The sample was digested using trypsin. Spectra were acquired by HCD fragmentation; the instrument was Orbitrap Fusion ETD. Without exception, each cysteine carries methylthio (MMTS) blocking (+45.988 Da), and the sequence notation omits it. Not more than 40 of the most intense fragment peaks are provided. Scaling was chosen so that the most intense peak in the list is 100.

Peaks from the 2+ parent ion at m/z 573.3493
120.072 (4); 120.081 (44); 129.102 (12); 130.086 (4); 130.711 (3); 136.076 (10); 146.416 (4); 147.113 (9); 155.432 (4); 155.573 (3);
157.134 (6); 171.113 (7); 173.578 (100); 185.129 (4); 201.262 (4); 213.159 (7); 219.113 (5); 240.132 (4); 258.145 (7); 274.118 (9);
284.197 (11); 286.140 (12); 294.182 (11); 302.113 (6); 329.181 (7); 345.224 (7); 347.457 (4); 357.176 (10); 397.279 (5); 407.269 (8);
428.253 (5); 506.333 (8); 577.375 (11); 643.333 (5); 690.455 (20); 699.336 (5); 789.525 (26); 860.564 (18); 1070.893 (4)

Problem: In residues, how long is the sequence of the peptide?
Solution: The peptide is 11 residues long.

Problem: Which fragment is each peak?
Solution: 147.11: y1 +K, 407.27: y3 +FL, 577.38: y5 +GI, 690.46: y6 +L, 789.53: y7 +V, 860.56: y8 +A, 286.14: b3 +DGL, 357.18: b4 +A, 129.10: y1-H2O, 130.09: y1-NH3, 258.15: a3, 329.18: a4, 284.20: LAV internal, 397.28: LAVL internal, 120.08: Imm-F

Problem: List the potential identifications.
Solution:
1. DGLAVLGIFLK	99%

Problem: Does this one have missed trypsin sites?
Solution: None.

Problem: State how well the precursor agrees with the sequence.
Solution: Error -1.4 ppm vs. calculated m/z 573.3501.

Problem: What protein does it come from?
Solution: Carbonic anhydrase 2 (Ca2, P00920), residues 138 to 148.